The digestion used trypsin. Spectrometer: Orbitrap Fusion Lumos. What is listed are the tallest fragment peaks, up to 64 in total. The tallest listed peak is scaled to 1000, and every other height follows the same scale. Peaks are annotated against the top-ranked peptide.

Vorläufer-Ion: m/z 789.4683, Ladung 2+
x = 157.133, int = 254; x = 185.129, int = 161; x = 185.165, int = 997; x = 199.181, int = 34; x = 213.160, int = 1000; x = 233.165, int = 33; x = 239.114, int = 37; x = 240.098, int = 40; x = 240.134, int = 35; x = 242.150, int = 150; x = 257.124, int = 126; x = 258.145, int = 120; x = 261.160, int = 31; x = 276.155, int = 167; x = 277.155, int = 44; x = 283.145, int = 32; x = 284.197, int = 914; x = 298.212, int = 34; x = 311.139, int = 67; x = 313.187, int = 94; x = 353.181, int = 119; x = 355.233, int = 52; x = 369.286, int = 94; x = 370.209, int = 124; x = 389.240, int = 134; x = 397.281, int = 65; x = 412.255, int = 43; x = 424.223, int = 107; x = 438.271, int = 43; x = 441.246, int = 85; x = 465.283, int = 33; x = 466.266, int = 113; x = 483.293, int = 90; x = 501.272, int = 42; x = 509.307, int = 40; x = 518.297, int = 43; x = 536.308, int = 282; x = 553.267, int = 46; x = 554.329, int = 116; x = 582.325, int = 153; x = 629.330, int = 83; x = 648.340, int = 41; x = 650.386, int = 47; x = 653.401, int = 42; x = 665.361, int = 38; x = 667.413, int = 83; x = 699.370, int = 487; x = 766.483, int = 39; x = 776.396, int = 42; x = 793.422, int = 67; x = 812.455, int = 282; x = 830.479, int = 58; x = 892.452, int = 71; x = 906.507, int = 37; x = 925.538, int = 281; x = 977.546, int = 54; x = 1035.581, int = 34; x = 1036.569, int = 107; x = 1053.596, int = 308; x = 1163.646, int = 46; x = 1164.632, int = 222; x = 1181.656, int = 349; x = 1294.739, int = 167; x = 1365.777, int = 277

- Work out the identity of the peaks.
  int IA-CO 157.133 | int IA 185.129 | a2 185.165 | b2 213.160 | int FI-CO 233.165 | int IQ 242.150 | int QQ 257.124 | y2-H2O 258.145 | int FI 261.160 | y2 276.155 | int IY 277.155 | int YF-CO 283.145 | b3 284.197 | int IAI 298.212 | int YF 311.139 | int AIQ 313.187 | int QLI 355.233 | a4 369.286 | int IQQ 370.209 | y3 389.240 | b4 397.281 | int IYF 424.223 | int AIQQ 441.246 | int IQQL 483.293 | y4-H2O 518.297 | y4 536.308 | int YFIE 553.267 | y9-H2O^2+ 582.325 | b6 653.401 | y5 699.370 | b7 766.483 | y6 812.455 | y7 925.538 | y8-H2O 1035.581 | y8-NH3 1036.569 | y8 1053.596 | y9-H2O 1163.646 | y9-NH3 1164.632 | y9 1181.656 | y10 1294.739 | y11 1365.777

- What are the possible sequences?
  1) VIAIQQLIYFIEK (99%)